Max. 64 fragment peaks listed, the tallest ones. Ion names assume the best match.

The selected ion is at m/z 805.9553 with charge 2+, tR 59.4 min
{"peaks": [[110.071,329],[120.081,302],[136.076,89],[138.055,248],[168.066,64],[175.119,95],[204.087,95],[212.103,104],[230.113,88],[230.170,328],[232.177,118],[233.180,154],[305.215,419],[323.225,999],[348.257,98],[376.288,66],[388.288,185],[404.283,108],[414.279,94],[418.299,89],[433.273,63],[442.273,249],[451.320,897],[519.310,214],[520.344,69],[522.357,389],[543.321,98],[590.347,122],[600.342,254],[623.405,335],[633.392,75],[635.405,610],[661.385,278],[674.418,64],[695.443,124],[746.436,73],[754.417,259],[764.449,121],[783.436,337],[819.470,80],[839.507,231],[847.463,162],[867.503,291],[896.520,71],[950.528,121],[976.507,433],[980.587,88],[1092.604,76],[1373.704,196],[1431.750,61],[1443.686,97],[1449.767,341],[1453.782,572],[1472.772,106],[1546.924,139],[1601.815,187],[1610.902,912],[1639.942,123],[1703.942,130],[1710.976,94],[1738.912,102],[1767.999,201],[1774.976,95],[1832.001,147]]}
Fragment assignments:
| m/z | ion |
|---|---|
| 451.320 | y1 |
| 635.405 | y3 |
| 764.449 | y4 |
| 950.528 | y5 |
| 1092.604 | y7 |
| 404.283 | b1 |
| 519.310 | b2 |
| 590.347 | b3 |
| 661.385 | b4 |
| 847.463 | b5 |
| 976.507 | b6 |
| 520.344 | y2-18 |
| 746.436 | y4-18 |
| 376.288 | a1 |
| 633.392 | a4 |
| 819.470 | a5 |
| 1610.902 | precursor |
| 305.215 | intact tag |
Leading candidate: (+304.21)-VDAAWEPSK(+304.21) (0.99)
PTMs: a TMTpro tag on the N-terminus and a TMTpro tag on K9
Error: -0.0 ppm
Share of listed intensity explained: 35%
Cleavages seen: 7 of 8
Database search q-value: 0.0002
Taxon: Rattus norvegicus

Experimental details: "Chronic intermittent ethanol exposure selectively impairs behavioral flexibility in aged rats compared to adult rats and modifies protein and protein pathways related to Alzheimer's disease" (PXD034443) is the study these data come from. The sample comes from Rattus norvegicus. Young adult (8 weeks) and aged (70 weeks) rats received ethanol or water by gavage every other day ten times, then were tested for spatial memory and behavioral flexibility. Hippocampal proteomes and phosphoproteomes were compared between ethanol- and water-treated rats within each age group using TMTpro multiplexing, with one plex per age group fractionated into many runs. Sample conditions: material: hippocampus; time: aged (70 weeks old at start); tmt mix: ethanol gavage and water gavage rats; fraction: 1. Protein cleavage by trypsin. Instrument | Q Exactive HF.